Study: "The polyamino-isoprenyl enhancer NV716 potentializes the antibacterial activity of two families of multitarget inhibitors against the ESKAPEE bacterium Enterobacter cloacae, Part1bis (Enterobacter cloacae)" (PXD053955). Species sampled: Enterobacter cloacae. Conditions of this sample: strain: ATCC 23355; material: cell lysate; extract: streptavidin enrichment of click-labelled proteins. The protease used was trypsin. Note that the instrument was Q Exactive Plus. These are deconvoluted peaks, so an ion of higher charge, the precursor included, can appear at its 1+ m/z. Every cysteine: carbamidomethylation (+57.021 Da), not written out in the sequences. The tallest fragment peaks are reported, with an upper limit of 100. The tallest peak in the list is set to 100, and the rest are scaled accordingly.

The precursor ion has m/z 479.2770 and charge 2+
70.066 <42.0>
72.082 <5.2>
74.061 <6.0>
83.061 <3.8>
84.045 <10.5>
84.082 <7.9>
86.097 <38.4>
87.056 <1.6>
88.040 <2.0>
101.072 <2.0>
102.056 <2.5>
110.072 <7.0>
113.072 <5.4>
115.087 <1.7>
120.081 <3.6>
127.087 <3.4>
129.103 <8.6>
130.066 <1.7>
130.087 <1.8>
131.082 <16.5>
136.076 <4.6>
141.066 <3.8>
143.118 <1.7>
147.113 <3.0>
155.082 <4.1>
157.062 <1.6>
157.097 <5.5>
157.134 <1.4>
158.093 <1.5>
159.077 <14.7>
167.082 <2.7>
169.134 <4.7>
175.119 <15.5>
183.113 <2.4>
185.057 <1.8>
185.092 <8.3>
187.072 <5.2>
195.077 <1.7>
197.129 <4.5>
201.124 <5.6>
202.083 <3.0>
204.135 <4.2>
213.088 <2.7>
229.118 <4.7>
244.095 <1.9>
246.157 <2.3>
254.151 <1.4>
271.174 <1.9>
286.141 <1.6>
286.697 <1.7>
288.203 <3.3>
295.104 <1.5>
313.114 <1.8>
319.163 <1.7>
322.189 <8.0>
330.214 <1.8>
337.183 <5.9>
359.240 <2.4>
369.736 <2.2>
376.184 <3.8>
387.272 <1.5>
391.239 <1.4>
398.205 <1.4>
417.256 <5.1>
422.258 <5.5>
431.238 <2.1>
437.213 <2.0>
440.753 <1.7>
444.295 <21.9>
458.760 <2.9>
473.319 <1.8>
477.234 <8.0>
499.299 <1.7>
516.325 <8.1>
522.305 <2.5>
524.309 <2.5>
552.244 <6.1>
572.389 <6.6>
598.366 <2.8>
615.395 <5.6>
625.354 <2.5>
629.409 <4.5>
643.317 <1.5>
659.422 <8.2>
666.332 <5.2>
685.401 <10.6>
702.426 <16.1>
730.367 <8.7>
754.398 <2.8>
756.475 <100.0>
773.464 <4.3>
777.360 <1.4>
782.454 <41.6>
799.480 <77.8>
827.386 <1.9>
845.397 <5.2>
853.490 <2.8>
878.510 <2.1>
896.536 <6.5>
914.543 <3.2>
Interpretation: unassigned